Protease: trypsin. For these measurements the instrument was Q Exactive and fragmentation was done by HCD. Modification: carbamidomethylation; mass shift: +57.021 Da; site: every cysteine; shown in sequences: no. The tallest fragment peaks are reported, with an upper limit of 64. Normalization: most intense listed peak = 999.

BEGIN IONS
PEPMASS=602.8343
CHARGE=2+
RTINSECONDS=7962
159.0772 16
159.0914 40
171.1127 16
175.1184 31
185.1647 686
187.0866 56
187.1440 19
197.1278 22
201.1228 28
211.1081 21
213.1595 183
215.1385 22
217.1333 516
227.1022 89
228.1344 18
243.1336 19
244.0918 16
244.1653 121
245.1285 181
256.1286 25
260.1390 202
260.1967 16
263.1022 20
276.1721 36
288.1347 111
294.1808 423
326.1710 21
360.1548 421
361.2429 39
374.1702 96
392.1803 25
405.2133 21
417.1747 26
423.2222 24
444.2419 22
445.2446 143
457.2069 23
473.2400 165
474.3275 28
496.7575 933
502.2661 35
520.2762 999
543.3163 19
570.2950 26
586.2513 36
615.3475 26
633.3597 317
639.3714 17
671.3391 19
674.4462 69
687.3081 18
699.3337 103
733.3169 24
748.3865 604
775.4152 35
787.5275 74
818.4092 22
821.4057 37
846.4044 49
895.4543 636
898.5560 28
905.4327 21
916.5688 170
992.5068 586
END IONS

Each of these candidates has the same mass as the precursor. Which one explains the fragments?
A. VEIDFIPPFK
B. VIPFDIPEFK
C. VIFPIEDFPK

B, peptide VIPFDIPEFK. Count of matched b and y ions: 1 for A, 9 for B and 6 for C.

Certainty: high
Fragment assignments:
294.1808  y2
423.2222  y3
520.2762  y4
633.3597  y5
748.3865  y6
895.4543  y7
992.5068  y8
496.7575  y8^2
213.1595  b2
276.1721  y2-H2O
405.2133  y3-H2O
502.2661  y4-H2O
615.3475  y5-H2O
185.1647  a2
217.1333  int. PF-CO
227.1022  int. PE
245.1285  int. PF
263.1022  int. FD
326.1710  int. DIP
360.1548  int. PFD
374.1702  int. PEF
473.2400  int. IPFD
570.2950  int. PFDIP
699.3337  int. PFDIPE